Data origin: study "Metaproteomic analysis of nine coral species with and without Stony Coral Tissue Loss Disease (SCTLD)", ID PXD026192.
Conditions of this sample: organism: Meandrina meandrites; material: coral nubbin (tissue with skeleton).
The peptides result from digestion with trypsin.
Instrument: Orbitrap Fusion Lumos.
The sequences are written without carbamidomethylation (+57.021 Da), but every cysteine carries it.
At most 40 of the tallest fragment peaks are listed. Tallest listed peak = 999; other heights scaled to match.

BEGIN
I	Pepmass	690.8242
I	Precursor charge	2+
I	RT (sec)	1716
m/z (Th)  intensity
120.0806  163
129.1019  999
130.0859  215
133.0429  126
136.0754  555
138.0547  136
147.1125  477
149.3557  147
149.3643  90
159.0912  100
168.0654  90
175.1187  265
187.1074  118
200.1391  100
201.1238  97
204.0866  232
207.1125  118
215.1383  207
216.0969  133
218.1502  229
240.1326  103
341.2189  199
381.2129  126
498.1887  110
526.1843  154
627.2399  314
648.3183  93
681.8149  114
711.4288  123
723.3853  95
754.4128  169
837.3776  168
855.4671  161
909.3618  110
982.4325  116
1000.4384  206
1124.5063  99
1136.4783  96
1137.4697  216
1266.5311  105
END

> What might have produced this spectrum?
#1 DSEGHTPLYYAK: very strong, 99%

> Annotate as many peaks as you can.
y1-H2O (129.1019) | y1-NH3 (130.0859) | imm(Y) (136.0754) | y1 (147.1125) | y2-H2O (200.1391) | y2-NH3 (201.1238) | y2 (218.1502) | y3 (381.2129) | b5 (526.1843) | b6 (627.2399) | precursor-H2O²⁺ (681.8149) | y6 (754.4128) | b8 (837.3776) | y7 (855.4671) | b9-H2O (982.4325) | b9 (1000.4384)

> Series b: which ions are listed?
b5, b6, b8 and b9.